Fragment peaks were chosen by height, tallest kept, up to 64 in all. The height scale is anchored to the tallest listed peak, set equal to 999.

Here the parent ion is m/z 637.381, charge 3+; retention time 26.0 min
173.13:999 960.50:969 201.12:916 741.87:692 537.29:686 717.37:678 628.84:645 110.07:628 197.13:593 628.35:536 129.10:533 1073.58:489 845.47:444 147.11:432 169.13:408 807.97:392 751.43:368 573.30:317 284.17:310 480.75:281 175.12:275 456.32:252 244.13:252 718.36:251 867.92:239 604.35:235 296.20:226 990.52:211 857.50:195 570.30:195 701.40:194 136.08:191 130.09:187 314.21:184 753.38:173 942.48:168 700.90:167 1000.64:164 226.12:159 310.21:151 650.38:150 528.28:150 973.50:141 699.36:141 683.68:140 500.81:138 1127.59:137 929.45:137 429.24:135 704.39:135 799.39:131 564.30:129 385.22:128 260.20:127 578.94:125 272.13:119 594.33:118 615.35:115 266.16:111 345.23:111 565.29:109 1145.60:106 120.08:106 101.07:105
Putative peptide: VPVITTGAGNPGKYVPVLK - 99%
PTMs: none
Chemical formula: C89H148N22O24
Matched intensity: 29%
Cleavages seen: 10 of 18
Protein: Probable nitronate monooxygenase (DEACI_0862, A0A8S0W9N1)
Measured neutral mass: 1909.121 Da
Fragment annotation:
* 129.10 = y1-H2O
* 130.09 = y1-NH3
* 136.08 = immonium Y
* 147.11 = y1
* 169.13 = a2
* 197.13 = b2
* 260.20 = y2
* 296.20 = b3
* 310.21 = internal PVI
* 314.21 = internal VIT
* 456.32 = y4
* 500.81 = y9++
* 604.35 = y18+++
* 650.38 = y13++
* 700.90 = y14++
* 701.40 = y14++ isotope
* 751.43 = y15++
* 807.97 = y16++
* 857.50 = y17++
* 990.52 = b11-NH3

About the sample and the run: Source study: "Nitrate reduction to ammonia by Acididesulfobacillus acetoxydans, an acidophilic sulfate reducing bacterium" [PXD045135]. The analysed material came from Acididesulfobacillus acetoxydans. Recorded for this sample: strain: DSM 29876; material: cells; medium: anoxic basal medium with glycerol and yeast extract; time: mid-exponential phase; treatment: nitrate as electron acceptor (20 mM nitrate). The enzyme used for digestion was trypsin. The spectra come from Orbitrap Exploris 480, and fragmentation was by HCD.